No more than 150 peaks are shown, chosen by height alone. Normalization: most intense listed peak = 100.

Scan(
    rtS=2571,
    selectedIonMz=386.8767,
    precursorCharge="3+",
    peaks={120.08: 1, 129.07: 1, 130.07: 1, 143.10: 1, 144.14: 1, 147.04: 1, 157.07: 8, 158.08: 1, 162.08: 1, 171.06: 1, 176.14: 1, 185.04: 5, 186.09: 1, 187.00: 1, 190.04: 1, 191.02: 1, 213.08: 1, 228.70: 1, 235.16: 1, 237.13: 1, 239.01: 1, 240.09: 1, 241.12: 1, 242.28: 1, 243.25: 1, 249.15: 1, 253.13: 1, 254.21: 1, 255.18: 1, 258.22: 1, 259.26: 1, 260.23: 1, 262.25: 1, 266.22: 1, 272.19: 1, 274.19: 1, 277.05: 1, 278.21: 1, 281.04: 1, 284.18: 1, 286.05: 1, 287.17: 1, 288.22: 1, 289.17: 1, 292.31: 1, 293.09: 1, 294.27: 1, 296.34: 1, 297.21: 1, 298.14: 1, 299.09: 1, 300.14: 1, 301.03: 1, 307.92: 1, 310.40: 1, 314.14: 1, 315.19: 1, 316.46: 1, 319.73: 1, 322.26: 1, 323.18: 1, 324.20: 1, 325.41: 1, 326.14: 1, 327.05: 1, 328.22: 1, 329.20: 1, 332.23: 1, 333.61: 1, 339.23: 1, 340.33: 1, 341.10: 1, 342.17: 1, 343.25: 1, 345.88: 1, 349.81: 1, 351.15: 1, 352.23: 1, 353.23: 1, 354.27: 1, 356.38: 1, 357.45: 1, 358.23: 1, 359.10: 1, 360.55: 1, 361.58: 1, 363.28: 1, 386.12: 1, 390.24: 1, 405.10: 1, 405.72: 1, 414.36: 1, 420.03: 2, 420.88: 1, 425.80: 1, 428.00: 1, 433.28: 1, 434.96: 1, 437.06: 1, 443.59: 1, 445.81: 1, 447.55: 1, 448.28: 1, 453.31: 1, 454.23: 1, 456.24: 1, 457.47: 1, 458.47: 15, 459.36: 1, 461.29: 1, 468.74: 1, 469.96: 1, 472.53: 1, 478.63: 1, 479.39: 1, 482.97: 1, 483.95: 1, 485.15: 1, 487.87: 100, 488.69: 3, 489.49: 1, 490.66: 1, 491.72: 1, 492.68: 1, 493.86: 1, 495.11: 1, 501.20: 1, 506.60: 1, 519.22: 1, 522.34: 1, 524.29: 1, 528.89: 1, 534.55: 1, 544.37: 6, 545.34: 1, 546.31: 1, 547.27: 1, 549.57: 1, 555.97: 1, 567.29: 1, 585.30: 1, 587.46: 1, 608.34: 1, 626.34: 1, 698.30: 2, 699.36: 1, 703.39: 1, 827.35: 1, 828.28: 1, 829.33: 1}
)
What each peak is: 157.07 a2, 185.04 b2, 487.87 y8²⁺, 544.37 y9²⁺, 698.30 y6, 699.36 y6 isotope
ID: ALFELEATHK
Conf.: 90%
Cleavages seen: 3 of 9; Measured neutral mass: 1157.608 Da

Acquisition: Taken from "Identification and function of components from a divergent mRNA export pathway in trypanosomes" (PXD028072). Sample species: Trypanosoma cruzi Dm28c. The study looks for protein interactors of the mRNA export factors TcSub2 and TceIF4AIII in Trypanosoma cruzi, to find new parts of the trypanosome mRNA maturation and export machinery. Each bait purification is paired with a wild-type control purification. Sample details: strain: Dm28c; treatment: pull-down bait TcSub2. Proteins were proteolysed with trypsin. Mass spectrometer: LTQ Orbitrap XL ETD. Expect fragment mass errors of up to 0.5 m/z.